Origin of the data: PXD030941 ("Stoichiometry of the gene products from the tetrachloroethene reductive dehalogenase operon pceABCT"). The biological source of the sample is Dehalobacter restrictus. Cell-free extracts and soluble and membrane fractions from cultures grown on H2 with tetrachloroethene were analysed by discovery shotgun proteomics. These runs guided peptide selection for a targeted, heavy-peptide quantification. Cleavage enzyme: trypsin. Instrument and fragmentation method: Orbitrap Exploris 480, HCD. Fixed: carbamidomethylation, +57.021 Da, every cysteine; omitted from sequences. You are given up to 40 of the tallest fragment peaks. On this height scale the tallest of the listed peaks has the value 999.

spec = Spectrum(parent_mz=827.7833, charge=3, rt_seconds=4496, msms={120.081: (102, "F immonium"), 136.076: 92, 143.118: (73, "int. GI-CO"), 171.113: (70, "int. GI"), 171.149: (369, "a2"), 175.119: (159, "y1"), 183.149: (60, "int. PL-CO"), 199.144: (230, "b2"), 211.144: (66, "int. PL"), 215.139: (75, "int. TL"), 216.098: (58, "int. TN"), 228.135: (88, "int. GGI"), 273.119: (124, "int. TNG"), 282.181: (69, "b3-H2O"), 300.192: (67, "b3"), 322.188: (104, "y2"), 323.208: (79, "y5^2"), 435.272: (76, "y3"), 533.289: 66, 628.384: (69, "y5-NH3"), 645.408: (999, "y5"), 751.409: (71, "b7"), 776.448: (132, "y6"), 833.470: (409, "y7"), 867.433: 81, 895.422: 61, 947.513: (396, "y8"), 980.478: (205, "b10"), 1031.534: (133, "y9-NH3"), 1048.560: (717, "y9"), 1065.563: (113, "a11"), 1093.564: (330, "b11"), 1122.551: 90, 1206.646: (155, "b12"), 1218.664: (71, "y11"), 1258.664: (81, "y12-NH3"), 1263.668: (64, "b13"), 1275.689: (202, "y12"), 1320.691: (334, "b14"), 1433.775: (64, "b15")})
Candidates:
  VVTLSNHN[+0.9840]GGILGGITNGMPLLFR (highly likely, 90%)
Mods: deamidation on N8; Formula: C110H181N31O32S; Matched intensity: 94%; Cleavages seen: 16 of 23; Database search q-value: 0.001; From protein: Chorismate synthase (aroC, A0A857DFM8); Protein positions: 277-300; Observed mass: 2480.328 Da